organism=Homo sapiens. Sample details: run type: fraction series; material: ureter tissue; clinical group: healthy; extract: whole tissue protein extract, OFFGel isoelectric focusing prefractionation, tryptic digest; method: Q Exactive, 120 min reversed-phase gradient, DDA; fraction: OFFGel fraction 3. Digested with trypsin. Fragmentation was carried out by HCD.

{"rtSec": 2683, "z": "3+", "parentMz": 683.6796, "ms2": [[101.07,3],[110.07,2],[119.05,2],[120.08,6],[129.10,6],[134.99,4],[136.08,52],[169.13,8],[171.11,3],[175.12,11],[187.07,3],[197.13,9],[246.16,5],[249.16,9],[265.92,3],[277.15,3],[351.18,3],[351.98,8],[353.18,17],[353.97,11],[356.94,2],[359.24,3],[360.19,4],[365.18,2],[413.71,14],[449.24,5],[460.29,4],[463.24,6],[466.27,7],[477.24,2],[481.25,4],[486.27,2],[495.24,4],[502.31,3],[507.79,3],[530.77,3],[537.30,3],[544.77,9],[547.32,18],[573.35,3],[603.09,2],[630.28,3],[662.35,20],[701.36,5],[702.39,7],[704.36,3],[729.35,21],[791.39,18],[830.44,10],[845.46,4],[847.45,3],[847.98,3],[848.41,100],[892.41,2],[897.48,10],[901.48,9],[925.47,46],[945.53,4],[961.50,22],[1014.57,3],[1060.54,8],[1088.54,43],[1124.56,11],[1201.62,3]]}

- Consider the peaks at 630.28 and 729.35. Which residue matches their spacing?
  The gap amounts to 99.07; the matching residue is valine (V) at residue mass 99.07.

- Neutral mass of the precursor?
  The value is 2048.017 Da, the product of (m/z − 1.00728) and 3.

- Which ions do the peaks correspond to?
  * 175.12 = y1
* 246.16 = y2
* 359.24 = y3
* 460.29 = y4
* 547.32 = y5
* 662.35 = y6
* 791.39 = y7
* 848.41 = y8
* 961.50 = y9
* 481.25 = y9++
* 1124.56 = y10
* 630.28 = b6
* 729.35 = b7
* 365.18 = b7++
* 413.71 = b8++
* 925.47 = b9
* 463.24 = b9++
* 1088.54 = b10
* 544.77 = b10++
* 1201.62 = b11
* 101.07 = a2
* 701.36 = a7
* 897.48 = a9
* 1060.54 = a10
* 169.13 = int. VP-CO
* 171.11 = int. IG
* 187.07 = int. GE
* 197.13 = int. VP
* 249.16 = int. YI-CO
* 277.15 = int. YI
* 360.19 = int. PVY
* 486.27 = int. TREV
* 136.08 = Y immonium

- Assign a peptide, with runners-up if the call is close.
  AGDTREVPVYIGEDSTIAR
Confidence in the match: 99%

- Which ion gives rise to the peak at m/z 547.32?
  You are looking at y5 at m/z 547.32, which corresponds to the last 5 residues (STIAR), charge 1+.

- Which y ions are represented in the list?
  y1, y2, y3, y4, y5, y6, y7, y8, y9 and y10.

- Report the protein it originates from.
  Synemin (SYNM, O15061), residues 451 to 469.

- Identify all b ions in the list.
  b6, b7, b8, b9, b10 and b11.